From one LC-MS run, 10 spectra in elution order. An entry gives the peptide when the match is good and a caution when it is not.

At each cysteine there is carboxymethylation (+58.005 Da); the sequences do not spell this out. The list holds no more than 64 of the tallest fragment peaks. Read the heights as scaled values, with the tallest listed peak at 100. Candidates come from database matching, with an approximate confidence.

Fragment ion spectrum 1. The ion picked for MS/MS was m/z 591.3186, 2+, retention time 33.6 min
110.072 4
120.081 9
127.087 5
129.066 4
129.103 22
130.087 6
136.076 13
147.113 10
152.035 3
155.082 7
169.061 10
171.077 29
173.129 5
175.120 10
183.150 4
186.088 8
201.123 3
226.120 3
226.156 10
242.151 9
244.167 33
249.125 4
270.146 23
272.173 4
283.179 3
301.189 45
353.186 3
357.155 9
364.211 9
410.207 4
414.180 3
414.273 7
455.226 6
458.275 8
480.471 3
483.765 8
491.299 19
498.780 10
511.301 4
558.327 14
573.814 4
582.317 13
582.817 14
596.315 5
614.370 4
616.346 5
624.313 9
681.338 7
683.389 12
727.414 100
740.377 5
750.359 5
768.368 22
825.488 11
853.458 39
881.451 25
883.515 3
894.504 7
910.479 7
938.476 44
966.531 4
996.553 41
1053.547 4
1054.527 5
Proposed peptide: (+27.99)-GDRGPIGSIGPK
Confidence: likely, 65%
Could also be: something else [unlikely, 35%]
Annotated peaks: 129.103 is y1-18; 130.087 is y1-17; 147.113 is y1; 226.156 is y2-18; 244.167 is y2; 283.179 is y3-18; 301.189 is y3; 357.155 is b3; 414.180 is b4; 414.273 is y4; 491.299 is y10^2; 558.327 is y6; 582.317 is parent-18^2; 582.817 is parent-18^2 13C; 596.315 is a6; 624.313 is b6; 681.338 is b7; 740.377 is a8; 750.359 is b8-18; 768.368 is b8; 825.488 is y9; 853.458 is a9; 881.451 is b9; 910.479 is a10; 938.476 is b10

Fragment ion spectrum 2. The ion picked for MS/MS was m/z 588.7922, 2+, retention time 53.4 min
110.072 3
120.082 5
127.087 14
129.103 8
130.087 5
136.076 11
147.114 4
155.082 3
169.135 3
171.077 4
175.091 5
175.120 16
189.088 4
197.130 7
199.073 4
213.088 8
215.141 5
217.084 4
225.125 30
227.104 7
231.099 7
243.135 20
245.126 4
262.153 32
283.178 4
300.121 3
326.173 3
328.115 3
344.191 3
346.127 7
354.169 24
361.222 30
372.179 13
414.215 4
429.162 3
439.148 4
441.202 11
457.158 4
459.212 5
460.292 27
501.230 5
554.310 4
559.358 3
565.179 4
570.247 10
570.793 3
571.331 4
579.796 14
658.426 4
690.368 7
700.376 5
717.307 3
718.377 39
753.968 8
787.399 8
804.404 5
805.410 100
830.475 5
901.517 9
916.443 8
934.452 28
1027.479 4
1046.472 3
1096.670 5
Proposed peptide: (+27.99)-ITESEEVVSR
Confidence: probable, 85%
Could also be: IT(+27.99)ESEEVVSR [unlikely, 5%]
Annotated peaks under the best match: 175.120 is y1; 189.088 is int. ES-28; 199.073 is int. ES-18; 213.088 is int. TE-18; 215.141 is a2; 217.084 is int. ES; 225.125 is b2-18; 231.099 is int. TE; 243.135 is b2; 245.126 is y2-17; 262.153 is y2; 328.115 is int. ESE-18; 346.127 is int. ESE; 354.169 is b3-18; 361.222 is y3; 372.179 is b3; 441.202 is b4-18; 459.212 is b4; 460.292 is y4; 570.247 is b5-18; 718.377 is y6; 787.399 is y7-18; 805.410 is y7; 916.443 is y8-18; 934.452 is y8

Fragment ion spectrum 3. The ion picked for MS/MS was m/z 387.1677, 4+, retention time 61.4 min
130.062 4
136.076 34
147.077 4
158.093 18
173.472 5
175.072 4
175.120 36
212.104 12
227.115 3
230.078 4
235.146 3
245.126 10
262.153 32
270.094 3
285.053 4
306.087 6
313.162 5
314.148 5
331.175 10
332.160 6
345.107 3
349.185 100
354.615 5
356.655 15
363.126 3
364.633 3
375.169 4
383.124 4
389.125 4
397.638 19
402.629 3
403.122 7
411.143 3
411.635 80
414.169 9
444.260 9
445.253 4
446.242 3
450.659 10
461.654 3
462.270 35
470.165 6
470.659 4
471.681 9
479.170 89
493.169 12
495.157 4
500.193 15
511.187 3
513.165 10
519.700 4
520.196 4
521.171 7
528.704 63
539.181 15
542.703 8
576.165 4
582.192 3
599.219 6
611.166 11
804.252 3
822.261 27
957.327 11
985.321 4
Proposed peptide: GGDDLDPNYVLSSR + a calcium ion in place of two protons (+37.947 Da) (site open)
Confidence: probable, 90%
Annotated peaks: 136.076 is immonium Y; 158.093 is y1-17; 175.120 is y1; 230.078 is b3; 245.126 is y2-17; 262.153 is y2; 331.175 is y3-18; 332.160 is y3-17; 349.185 is y3; 375.169 is int. PNY; 444.260 is y4-18; 462.270 is y4; 611.166 is b6; 804.252 is b8-18; 822.261 is b8; 957.327 is a9; 985.321 is b9

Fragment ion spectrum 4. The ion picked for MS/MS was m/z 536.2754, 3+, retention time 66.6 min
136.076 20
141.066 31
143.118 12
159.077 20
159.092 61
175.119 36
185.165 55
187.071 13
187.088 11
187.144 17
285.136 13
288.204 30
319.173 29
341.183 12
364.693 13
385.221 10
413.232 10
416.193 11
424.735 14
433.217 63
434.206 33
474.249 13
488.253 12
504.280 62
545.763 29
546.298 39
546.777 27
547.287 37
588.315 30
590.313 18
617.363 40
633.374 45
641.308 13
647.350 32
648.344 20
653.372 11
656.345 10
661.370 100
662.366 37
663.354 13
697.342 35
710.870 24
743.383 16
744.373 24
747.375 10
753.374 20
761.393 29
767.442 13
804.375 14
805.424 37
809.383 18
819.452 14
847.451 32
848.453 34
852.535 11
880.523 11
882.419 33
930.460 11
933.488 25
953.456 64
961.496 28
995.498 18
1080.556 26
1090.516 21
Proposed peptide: LVGVFHAEYGMLNR with an M+1 precursor
Confidence: probable, 90%
Annotated peaks: 136.076 is immonium Y; 175.119 is y1; 185.165 is a2; 385.221 is y3-17; 545.763 is y9^2; 590.313 is y5; 697.342 is y12^2; 753.374 is y6; 882.419 is y7; 953.456 is y8; 1090.516 is y9

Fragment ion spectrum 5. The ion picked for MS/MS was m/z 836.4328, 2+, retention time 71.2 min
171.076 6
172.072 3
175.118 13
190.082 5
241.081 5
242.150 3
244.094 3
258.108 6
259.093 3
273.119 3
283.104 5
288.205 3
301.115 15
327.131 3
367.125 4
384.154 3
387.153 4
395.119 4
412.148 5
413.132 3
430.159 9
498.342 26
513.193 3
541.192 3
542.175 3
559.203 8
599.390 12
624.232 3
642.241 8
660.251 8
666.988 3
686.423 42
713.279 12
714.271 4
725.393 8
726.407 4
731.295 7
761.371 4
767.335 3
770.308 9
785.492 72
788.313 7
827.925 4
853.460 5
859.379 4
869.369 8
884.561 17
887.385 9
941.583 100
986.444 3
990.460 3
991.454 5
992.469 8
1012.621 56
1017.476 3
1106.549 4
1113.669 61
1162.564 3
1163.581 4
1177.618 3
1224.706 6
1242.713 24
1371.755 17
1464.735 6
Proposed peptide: N(+0.98)GQEETAGVVSTPLIR
Confidence: probable, 95%
Could also be: NGQ(+0.98)EETAGVVSTPLIR [unlikely, 5%]
Annotated peaks under the best match: 175.118 is y1; 258.108 is int. QE; 259.093 is int. EE; 273.119 is a3; 283.104 is b3-18; 288.205 is y2; 301.115 is b3; 387.153 is int. QEE; 412.148 is b4-18; 413.132 is b4-17; 430.159 is b4; 498.342 is y4; 541.192 is b5-18; 542.175 is b5-17; 559.203 is b5; 599.390 is y5; 642.241 is b6-18; 660.251 is b6; 686.423 is y6; 713.279 is b7-18; 731.295 is b7; 785.492 is y7; 788.313 is b8; 827.925 is parent-17^2; 859.379 is a9; 869.369 is b9-18; 884.561 is y8; 887.385 is b9; 941.583 is y9; 986.444 is b10; 1012.621 is y10; 1113.669 is y11; 1224.706 is y12-18; 1242.713 is y12; 1371.755 is y13

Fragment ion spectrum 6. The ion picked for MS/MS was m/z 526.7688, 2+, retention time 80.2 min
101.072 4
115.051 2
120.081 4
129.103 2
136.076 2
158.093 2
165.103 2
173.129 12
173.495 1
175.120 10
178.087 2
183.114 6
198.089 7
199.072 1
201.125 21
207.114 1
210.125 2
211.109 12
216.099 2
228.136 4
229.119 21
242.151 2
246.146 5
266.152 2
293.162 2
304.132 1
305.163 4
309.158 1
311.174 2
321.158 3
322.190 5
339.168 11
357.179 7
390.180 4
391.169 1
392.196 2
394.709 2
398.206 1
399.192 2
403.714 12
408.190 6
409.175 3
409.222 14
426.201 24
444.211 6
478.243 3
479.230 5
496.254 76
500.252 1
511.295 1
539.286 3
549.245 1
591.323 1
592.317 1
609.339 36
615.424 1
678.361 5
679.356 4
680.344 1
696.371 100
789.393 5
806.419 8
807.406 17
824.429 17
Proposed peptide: (+27.99)-SLQSISSFR
Confidence: probable, 85%
Could also be: something else [unlikely, 15%]
Annotated peaks: 101.072 is immonium Q; 120.081 is immonium F; 158.093 is y1-17; 175.120 is y1; 198.089 is int. QS-18; 201.125 is a2; 211.109 is b2-18; 216.099 is int. QS; 229.119 is b2; 242.151 is int. LQ; 305.163 is y2-17; 322.190 is y2; 339.168 is b3-18; 357.179 is b3; 392.196 is y3-17; 403.714 is y7-18^2; 409.222 is y3; 426.201 is b4-18; 444.211 is b4; 478.243 is y4-18; 479.230 is y4-17; 496.254 is y4; 539.286 is b5-18; 591.323 is y5-18; 592.317 is y5-17; 609.339 is y5; 678.361 is y6-18; 696.371 is y6; 806.419 is y7-18; 807.406 is y7-17; 824.429 is y7

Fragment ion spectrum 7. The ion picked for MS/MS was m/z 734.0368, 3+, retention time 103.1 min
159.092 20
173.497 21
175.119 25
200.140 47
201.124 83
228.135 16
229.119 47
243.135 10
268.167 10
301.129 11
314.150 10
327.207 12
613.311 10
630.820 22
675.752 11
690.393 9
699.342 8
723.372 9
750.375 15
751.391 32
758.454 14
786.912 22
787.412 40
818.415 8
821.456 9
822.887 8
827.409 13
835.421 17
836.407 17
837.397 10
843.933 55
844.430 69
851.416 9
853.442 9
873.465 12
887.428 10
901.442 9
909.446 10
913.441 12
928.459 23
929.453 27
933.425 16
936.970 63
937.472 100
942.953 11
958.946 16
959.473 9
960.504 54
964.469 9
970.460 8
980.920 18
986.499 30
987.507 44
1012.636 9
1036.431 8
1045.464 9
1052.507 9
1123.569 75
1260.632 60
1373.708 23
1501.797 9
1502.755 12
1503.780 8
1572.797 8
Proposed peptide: N(+0.98)LVWNAGALHYSDEVEIIR
Confidence: likely, 70%
Could also be: NLVWN(+0.98)AGALHYSDEVEIIR [unlikely, 20%]
Annotated peaks under the best match: 159.092 is immonium W; 175.119 is y1; 201.124 is a2; 229.119 is b2; 243.135 is int. EI; 301.129 is int. WN; 314.150 is int. NAGA; 630.820 is y10^2; 699.342 is b6; 751.391 is y13^2; 758.454 is y6; 786.912 is y14^2; 787.412 is y14^2 13C; 827.409 is b8; 835.421 is y15-17^2; 843.933 is y15^2; 844.430 is y15^2 13C; 873.465 is y7; 928.459 is y16-17^2; 936.970 is y16^2; 937.472 is y16^2 13C; 960.504 is y8; 986.499 is y17^2; 1123.569 is y9; 1260.632 is y10; 1373.708 is y11; 1572.797 is y14

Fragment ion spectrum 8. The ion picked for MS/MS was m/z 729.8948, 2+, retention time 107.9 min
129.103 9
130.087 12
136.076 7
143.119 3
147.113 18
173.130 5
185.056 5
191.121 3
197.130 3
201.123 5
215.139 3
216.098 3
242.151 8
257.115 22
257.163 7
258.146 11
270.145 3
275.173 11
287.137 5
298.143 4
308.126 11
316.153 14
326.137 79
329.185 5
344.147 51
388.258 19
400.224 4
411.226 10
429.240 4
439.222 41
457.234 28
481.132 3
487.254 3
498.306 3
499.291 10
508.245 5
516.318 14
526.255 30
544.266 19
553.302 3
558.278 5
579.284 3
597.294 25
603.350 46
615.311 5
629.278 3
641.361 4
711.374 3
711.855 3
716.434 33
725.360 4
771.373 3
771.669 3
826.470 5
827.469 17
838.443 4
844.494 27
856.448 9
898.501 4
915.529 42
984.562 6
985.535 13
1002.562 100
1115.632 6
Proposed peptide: (+27.99)-IDSLSAQLSQLQK
Confidence: probable, 90%
Annotated peaks: 129.103 is y1-18; 130.087 is y1-17; 147.113 is y1; 173.130 is int. SL-28; 201.123 is int. SL; 216.098 is int. SQ; 242.151 is int. QL; 257.115 is b2; 257.163 is y2-18; 258.146 is y2-17; 275.173 is y2; 287.137 is int. SAQ; 316.153 is a3; 326.137 is b3-18; 329.185 is int. QLS; 344.147 is b3; 388.258 is y3; 400.224 is int. LSAQ; 429.240 is a4; 439.222 is b4-18; 457.234 is b4; 498.306 is y4-18; 499.291 is y4-17; 516.318 is y4; 526.255 is b5-18; 544.266 is b5; 597.294 is b6-18; 603.350 is y5; 716.434 is y6; 827.469 is y7-17; 838.443 is b8-18; 844.494 is y7; 856.448 is b8; 898.501 is y8-17; 915.529 is y8; 984.562 is y9-18; 985.535 is y9-17; 1002.562 is y9

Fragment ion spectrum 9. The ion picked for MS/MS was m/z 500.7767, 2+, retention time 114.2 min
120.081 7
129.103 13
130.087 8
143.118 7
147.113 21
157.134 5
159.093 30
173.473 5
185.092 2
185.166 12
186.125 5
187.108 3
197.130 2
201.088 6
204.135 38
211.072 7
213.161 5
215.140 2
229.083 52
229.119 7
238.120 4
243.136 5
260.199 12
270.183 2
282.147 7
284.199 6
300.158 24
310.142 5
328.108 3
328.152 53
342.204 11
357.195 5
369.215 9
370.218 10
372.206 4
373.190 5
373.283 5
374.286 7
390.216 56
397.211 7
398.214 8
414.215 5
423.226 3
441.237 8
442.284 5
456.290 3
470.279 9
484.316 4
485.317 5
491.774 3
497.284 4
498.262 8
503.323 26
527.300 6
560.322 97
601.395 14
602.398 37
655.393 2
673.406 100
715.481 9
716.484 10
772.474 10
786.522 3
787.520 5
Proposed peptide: (+27.99)-EAVLGLWGK
Confidence: probable, 90%
Annotated peaks: 129.103 is y1-18; 130.087 is y1-17; 147.113 is y1; 159.093 is immonium W; 185.166 is int. VL-28; 186.125 is y2-18; 187.108 is y2-17; 201.088 is a2; 204.135 is y2; 211.072 is b2-18; 213.161 is int. VL; 229.083 is b2; 270.183 is int. VLG; 284.199 is int. AVL; 300.158 is a3; 310.142 is b3-18; 328.152 is b3; 357.195 is int. GLW; 372.206 is y3-18; 373.190 is y3-17; 390.216 is y3; 414.215 is int. GLWG; 423.226 is b4-18; 441.237 is b4; 470.279 is int. LGLW; 491.774 is parent-18^2; 498.262 is b5; 560.322 is y5; 673.406 is y6; 772.474 is y7

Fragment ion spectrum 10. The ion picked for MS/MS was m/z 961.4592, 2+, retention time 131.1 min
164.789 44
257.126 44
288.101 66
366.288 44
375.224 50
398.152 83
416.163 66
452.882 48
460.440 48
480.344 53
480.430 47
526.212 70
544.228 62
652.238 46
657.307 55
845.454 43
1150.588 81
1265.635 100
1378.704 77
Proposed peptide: (+27.99)-MQQQLDEYQELLDIK
Confidence: unlikely, 35%
Could also be: something else [likely, 65%]
Annotated peaks: 257.126 is int. QQ; 288.101 is b2; 375.224 is y3; 398.152 is b3-18; 416.163 is b3; 526.212 is b4-18; 544.228 is b4; 657.307 is b5; 1150.588 is y9; 1265.635 is y10; 1378.704 is y11

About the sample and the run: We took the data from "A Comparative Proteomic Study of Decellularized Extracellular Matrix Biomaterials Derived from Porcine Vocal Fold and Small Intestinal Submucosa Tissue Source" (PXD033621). Sample origin: Sus scrofa. The sample: material: vocal fold; treatment: decellularized. Digestion enzyme: trypsin. Note that the instrument was Orbitrap Fusion.